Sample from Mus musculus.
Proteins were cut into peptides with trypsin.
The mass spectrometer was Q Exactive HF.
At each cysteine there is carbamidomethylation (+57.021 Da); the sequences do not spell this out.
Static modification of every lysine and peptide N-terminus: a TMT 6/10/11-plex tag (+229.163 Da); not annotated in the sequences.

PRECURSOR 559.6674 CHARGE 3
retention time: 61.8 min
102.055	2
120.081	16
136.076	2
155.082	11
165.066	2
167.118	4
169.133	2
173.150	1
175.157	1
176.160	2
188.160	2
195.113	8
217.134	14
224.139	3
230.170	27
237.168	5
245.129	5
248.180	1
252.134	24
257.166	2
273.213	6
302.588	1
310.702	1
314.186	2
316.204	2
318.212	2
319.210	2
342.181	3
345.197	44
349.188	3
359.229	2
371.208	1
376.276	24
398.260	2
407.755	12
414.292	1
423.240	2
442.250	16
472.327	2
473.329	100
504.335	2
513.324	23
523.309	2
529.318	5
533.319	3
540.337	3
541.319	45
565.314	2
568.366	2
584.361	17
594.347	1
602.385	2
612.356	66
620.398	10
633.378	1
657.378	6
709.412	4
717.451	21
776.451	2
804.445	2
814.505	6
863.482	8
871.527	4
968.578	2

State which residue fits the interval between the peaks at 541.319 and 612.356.
Observed 71.037, residue mass 71.037, matched to alanine (A).

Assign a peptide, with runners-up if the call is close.
DPVAPPGPPFPK
Chance of being right: 0.99

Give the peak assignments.
y1 376.28
y2 473.33
y2^2+ 237.17
y3 620.40
y3^2+ 310.70
y4 717.45
y4^2+ 359.23
y5 814.51
y5^2+ 407.76
y6 871.53
y7 968.58
y8^2+ 533.32
b1 345.20
b2 442.25
b3 541.32
b4 612.36
b5 709.41
b7 863.48
y3-18 602.39
b3-18 523.31
b4-18 594.35
a3 513.32
a4 584.36
internal PG 155.08
internal PP-28 167.12
internal PP 195.11
internal PF-28 217.13
internal PF 245.13
internal PPG 252.13
internal PPF 342.18
internal PPGP 349.19
imm(F) 120.08
cleaved tag 230.17

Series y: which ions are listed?
y1, y2, y3, y4, y5, y6, y7 and y8.